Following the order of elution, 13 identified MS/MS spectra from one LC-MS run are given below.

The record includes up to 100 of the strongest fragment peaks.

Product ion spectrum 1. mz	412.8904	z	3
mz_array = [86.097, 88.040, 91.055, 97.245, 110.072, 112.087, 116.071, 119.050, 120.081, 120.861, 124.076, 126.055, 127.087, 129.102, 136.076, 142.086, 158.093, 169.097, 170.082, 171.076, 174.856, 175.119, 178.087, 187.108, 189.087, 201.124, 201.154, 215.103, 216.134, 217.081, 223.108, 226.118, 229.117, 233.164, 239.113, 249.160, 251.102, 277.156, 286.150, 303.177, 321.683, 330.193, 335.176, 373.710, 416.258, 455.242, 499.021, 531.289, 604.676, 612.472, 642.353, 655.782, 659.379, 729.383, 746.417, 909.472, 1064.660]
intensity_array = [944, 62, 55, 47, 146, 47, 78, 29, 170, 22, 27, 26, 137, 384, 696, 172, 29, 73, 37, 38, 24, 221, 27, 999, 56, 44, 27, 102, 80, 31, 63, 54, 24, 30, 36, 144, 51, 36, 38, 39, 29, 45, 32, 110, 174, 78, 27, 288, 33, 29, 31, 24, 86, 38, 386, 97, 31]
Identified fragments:
y1	175.12
y2	303.18
y3	416.26
y4	531.29
y5	659.38
y5²⁺	330.19
y6	746.42
y6²⁺	373.71
y7	909.47
y7²⁺	455.24
b2	215.10
y1-NH3	158.09
y2-NH3	286.15
y5-NH3	642.35
y5-NH3²⁺	321.68
y6-NH3	729.38
a1	88.04
a2	187.11
internal DL-CO	201.12
internal SK	216.13
internal YS-CO	223.11
internal DL	229.12
internal IY-CO	249.16
internal YS	251.10
internal IY	277.16
L/I immonium	86.10
R-NH3 immonium	112.09
Y immonium	136.08
Proposed sequence: DVIYSKDLQR (confident, 99%)
Modified residues: none; Chemical formula: C54H89N15O18; Calculated monoisotopic mass: 1235.6510 Da; Backbone bonds with an ion: 8 of 9; Order not fixed by the main ion series: D1-V2

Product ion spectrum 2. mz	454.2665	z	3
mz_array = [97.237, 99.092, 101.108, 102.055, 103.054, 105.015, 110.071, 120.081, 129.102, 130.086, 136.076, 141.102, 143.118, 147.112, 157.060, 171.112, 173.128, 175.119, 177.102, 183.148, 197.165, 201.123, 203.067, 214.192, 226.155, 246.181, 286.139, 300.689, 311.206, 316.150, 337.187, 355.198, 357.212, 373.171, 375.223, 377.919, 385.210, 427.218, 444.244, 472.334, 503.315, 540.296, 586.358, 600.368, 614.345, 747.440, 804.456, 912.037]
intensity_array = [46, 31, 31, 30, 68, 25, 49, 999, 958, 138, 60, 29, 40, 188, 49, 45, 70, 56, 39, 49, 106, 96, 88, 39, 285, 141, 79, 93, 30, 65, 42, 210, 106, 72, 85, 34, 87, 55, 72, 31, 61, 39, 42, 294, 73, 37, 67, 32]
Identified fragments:
y1	147.11
y2	246.18
y3	375.22
y4	503.32
y5	600.37
y5²⁺	300.69
y6	747.44
y7	804.46
b4	444.24
b6	614.35
y1-H2O	129.10
y1-NH3	130.09
y3-H2O	357.21
b3-H2O	311.21
b4-NH3	427.22
b5-NH3	540.30
a1	101.11
a2	214.19
a6	586.36
internal LG-CO	143.12
internal LG	171.11
internal IS-CO	173.13
internal IS	201.12
internal SD	203.07
internal PK	226.16
internal DLG	286.14
internal ISD	316.15
internal PKE-H2O	337.19
internal PKE	355.20
internal SDLG	373.17
E immonium	102.06
F immonium	120.08
Proposed sequence: KISDLGFPKEVK (confident, 99%)
Modified residues: none; Chemical formula: C63H105N15O18; Calculated monoisotopic mass: 1359.7762 Da; Backbone bonds with an ion: 8 of 11; Order not fixed by the main ion series: K1-D4

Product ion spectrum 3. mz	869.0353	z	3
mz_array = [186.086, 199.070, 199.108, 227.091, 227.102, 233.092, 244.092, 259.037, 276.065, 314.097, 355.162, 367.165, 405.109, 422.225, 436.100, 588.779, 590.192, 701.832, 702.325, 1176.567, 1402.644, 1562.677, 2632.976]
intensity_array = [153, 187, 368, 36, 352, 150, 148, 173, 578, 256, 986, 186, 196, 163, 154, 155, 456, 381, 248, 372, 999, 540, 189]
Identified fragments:
y10	1176.57
y10²⁺	588.78
y12	1402.64
y12²⁺	701.83
y13	1562.68
b2	276.07
b3	405.11
b5	590.19
internal NA	186.09
internal PE-CO	199.11
internal PE	227.10
internal EN	244.09
internal PEQ	355.16
Proposed sequence: DC[+57.0215]ENAPEQVC[+57.0215]PEGTHC[+57.0215]YNGVLR (probable, 90%)
Modified residues: carbamidomethylation on C2, carbamidomethylation on C10 and carbamidomethylation on C16; Chemical formula: C105H161N33O39S3; Calculated monoisotopic mass: 2604.0792 Da; Backbone bonds with an ion: 6 of 21; Order not fixed by the main ion series: D1-C2, N4-A5, P6-V9, P11-E12, G13-R22

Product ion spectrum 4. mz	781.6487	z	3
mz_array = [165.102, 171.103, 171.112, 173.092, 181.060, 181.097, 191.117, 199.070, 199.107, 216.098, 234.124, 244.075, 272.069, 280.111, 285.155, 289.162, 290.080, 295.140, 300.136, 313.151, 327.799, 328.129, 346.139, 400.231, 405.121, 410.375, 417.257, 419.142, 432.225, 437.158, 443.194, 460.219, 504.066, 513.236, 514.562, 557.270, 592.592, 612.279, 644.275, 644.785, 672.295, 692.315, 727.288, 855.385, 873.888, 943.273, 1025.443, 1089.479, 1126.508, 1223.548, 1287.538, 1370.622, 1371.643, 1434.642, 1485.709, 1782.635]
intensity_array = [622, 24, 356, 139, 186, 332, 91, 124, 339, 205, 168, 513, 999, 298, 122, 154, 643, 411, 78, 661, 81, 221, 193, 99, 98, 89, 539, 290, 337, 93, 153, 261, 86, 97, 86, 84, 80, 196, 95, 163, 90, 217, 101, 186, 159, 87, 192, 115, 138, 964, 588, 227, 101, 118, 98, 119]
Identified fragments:
y3	417.26
y5	692.32
y6	855.39
y10	1287.54
y10²⁺	644.28
y11	1434.64
y14²⁺	873.89
b2	290.08
b3	437.16
y3-NH3	400.23
y8-CH4SO	1025.44
y10-CH4SO	1223.55
y10-CH4SO²⁺	612.28
y11-CH4SO	1370.62
b2-H2O	272.07
b3-H2O	419.14
internal PTN-H2O	295.14
internal PTN	313.15
internal PTNF	460.22
internal PTNFP	557.27
Proposed sequence: EC[+57.0215]FC[+57.0215]PTNFPTSM[+15.9949]YC[+57.0215]DNRK (probable, 90%)
Modified residues: carbamidomethylation on C2, carbamidomethylation on C4, oxidation on M12 and carbamidomethylation on C14; Chemical formula: C97H143N27O33S4; Calculated monoisotopic mass: 2341.9224 Da; Backbone bonds with an ion: 8 of 17; Order not fixed by the main ion series: E1-C2, P5-N7, P9-M12, C14-D15, N16-K18

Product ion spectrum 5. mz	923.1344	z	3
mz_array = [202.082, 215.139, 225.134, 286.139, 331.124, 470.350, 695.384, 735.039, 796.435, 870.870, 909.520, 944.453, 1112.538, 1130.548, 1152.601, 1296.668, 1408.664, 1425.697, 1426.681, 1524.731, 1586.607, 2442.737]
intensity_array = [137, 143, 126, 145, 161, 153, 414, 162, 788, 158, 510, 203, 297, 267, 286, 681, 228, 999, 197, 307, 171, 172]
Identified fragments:
y6	695.38
y7	796.44
y8	909.52
y10	1152.60
y12	1296.67
y13	1425.70
b11	944.45
b13	1130.55
y13-NH3	1408.66
b13-H2O	1112.54
internal SN	202.08
internal IT	215.14
internal ADV	286.14
internal SNE	331.12
Proposed sequence: GKTAQGAGSADVSLVEGSNEITGSTKFR (probable, 90%)
Modified residues: none; Chemical formula: C115H191N35O44; Calculated monoisotopic mass: 2766.3784 Da; Backbone bonds with an ion: 8 of 27; Order not fixed by the main ion series: G1-D11, V12-S13, L14-V15, G17-S18, N19-E20, G23-R28

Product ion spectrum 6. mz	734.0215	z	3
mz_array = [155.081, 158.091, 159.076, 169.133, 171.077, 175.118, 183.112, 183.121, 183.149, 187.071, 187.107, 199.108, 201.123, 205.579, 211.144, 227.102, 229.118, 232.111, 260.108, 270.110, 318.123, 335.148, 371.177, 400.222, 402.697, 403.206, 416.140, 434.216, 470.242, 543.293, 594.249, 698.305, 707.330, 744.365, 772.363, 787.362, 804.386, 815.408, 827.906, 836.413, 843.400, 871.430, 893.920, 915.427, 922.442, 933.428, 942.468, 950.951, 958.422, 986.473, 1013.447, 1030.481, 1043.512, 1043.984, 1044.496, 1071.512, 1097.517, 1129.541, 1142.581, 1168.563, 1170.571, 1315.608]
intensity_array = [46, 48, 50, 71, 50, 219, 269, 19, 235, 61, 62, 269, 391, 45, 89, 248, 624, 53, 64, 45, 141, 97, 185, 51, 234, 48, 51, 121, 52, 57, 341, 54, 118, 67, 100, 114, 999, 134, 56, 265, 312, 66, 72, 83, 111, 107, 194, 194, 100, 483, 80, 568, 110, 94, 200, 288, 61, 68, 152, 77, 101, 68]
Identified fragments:
y1	175.12
y2	335.15
y3	434.22
y4	594.25
y5	707.33
y6	804.39
y6²⁺	402.70
y7	933.43
y8	1030.48
y9	1129.54
y11	1315.61
y14²⁺	836.41
y15²⁺	893.92
y16²⁺	922.44
y17²⁺	950.95
y18²⁺	986.47
y19²⁺	1043.98
b2	229.12
b10	942.47
b11	1071.51
b12	1170.57
y1-NH3	158.09
y2-NH3	318.12
y6-NH3	787.36
y7-H2O	915.43
y8-NH3	1013.45
y14-NH3²⁺	827.91
a2	201.12
a11	1043.51
a12	1142.58
internal DA-CO	159.08
internal PL-CO	183.15
internal DA	187.07
internal PE-CO	199.11
internal PL	211.14
internal PE	227.10
internal C[+57.0215]V-CO	232.11
internal C[+57.0215]V	260.11
internal PLC[+57.0215]	371.18
internal PLC[+57.0215]V	470.24
Proposed sequence: LDAGGDLSRGEVPEPLC[+57.0215]VC[+57.0215]R (confident, 99%)
Modified residues: carbamidomethylation on C17 and carbamidomethylation on C19; Chemical formula: C90H150N28O32S2; Calculated monoisotopic mass: 2199.0412 Da; Backbone bonds with an ion: 17 of 19; Order not fixed by the main ion series: L7-R9

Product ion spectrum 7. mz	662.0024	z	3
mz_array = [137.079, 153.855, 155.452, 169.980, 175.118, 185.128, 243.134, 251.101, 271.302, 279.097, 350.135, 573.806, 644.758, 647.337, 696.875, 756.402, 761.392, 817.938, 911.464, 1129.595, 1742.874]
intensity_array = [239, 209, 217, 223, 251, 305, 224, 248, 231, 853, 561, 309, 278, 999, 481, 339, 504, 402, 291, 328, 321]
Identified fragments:
y1	175.12
y12²⁺	573.81
y13²⁺	647.34
y14²⁺	696.88
y15²⁺	761.39
y16²⁺	817.94
b2	279.10
b3	350.14
y7-NH3	756.40
a2	251.10
internal AL	185.13
internal LE	243.13
Proposed sequence: YDALEVFAGSGTSGQRLGR (probable, 90%)
Modified residues: none; Chemical formula: C85H134N26O29; Calculated monoisotopic mass: 1982.9810 Da; Backbone bonds with an ion: 7 of 18; Order not fixed by the main ion series: Y1-D2, A8-G18

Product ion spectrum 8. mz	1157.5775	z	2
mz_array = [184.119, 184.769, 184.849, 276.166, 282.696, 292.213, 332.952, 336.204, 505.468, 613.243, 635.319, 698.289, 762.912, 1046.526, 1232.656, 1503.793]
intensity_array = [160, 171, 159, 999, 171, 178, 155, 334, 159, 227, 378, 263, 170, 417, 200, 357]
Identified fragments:
y2	276.17
y5	635.32
y9	1046.53
y14	1503.79
b3	336.20
b6	698.29
Proposed sequence: VVHC[+57.0215]SDLGLTSVPSNIPFDTR (probable, 90%)
Modified residues: carbamidomethylation on C4; Chemical formula: C100H160N28O33S; Calculated monoisotopic mass: 2313.1423 Da; Backbone bonds with an ion: 6 of 20; Order not fixed by the main ion series: V1-H3, C4-D6, G8-V12, P13-I16, P17-D19, T20-R21

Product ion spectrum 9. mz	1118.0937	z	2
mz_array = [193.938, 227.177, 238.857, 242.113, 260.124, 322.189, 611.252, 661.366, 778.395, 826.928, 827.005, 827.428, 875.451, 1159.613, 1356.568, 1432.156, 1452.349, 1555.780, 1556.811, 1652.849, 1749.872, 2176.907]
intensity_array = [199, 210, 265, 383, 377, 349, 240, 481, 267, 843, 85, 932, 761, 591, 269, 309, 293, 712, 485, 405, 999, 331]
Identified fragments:
y2	322.19
y5	661.37
y10	1159.61
y14	1555.78
y14²⁺	778.40
y15	1652.85
y15²⁺	826.93
y16	1749.87
y16²⁺	875.45
b2	227.18
b16-H2O	1556.81
internal SAT-H2O	242.11
internal SAT	260.12
y15²⁺ 13C	827.43
Proposed sequence: LLSATPPPGQNPTSNVPLEFR (probable, 90%)
Modified residues: none; Chemical formula: C100H159N27O31; Calculated monoisotopic mass: 2234.1695 Da; Backbone bonds with an ion: 7 of 20; Order not fixed by the main ion series: S3-T5, P8-N11, P12-V16, P17-E19, F20-R21

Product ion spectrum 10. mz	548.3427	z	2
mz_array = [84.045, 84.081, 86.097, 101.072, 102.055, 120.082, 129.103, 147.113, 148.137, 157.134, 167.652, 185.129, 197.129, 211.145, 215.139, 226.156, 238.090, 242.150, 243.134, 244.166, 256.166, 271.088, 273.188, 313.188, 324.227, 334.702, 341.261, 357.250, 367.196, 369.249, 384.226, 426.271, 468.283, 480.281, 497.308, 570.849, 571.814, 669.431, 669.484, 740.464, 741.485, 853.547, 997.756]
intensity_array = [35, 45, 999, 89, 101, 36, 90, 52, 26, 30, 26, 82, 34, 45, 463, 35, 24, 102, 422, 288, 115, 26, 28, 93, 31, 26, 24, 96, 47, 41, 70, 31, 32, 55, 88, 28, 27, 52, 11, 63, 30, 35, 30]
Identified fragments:
y1	147.11
y2	244.17
y3	357.25
y6	669.43
y7	740.46
y8	853.55
b2	243.13
y1-H2O	129.10
y2-H2O	226.16
y4-NH3	468.28
b5-H2O	480.28
a2	215.14
internal LA-CO	157.13
internal LA	185.13
internal LP	211.15
internal LQ	242.15
internal LAA	256.17
internal ALQ	313.19
internal LAAL	369.25
internal AALQ	384.23
internal ALQL	426.27
E-H2O immonium	84.05
K-NH3 immonium	84.08
L/I immonium	86.10
Q immonium	101.07
E immonium	102.06
Proposed sequence: LELAALQLPK (confident, 99%)
Modified residues: none; Chemical formula: C51H90N12O14; Calculated monoisotopic mass: 1094.6699 Da; Backbone bonds with an ion: 6 of 9; Order not fixed by the main ion series: L1-E2, A5-Q7

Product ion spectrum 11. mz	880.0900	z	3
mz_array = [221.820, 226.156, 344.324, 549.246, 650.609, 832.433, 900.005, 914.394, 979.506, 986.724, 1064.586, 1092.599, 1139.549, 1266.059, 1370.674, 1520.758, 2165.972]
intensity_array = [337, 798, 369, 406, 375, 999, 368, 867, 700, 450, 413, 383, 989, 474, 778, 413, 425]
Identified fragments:
y7	914.39
y9	1139.55
b4	549.25
b7	832.43
b8	979.51
b9	1092.60
b11	1370.67
a9	1064.59
internal PK	226.16
Proposed sequence: RNDYLLGFLYDEPKGEQFYDR (probable, 90%)
Modified residues: none; Chemical formula: C121H172N30O37; Calculated monoisotopic mass: 2637.2500 Da; Backbone bonds with an ion: 7 of 20; Order not fixed by the main ion series: R1-Y4, L5-G7, Y10-D11, P13-K14, G15-R21

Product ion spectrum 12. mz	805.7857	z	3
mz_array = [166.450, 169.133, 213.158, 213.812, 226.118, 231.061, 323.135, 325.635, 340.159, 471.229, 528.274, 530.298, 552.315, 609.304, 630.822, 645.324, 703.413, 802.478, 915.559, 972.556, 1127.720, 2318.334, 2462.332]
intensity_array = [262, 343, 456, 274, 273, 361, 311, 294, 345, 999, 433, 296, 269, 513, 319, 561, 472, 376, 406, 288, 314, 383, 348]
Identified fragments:
y6	703.41
y7	802.48
y8	915.56
y10	1127.72
b2	231.06
b8²⁺	471.23
b10²⁺	609.30
Proposed sequence: DDFKGLQHLYALVLVNNKISK (probable, 90%)
Modified residues: none; Chemical formula: C111H179N29O31; Calculated monoisotopic mass: 2414.3322 Da; Backbone bonds with an ion: 7 of 20; Order not fixed by the main ion series: F3-H8, L9-Y10, L12-V13, N16-K21

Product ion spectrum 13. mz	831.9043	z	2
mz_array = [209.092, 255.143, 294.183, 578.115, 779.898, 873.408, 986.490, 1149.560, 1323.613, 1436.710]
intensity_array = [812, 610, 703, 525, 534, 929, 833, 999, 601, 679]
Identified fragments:
y6	873.41
y7	986.49
y8	1149.56
y10	1323.61
y11	1436.71
y2-NH3	255.14
b2-H2O	209.09
Proposed sequence: EPISSYIFFC[+57.0215]FPR (probable, 90%)
Modified residues: carbamidomethylation on C10; Chemical formula: C80H111N17O20S; Calculated monoisotopic mass: 1661.7912 Da; Backbone bonds with an ion: 5 of 12; Order not fixed by the main ion series: E1-P2, F8-R13

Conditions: The sample material stems from Rattus rattus. Experimental condition: material: limb bone; extract: acid-insoluble guanidine hydrochloride extract. Proteins were cut into peptides with trypsin. What were the spectra measured on? Q Exactive HF.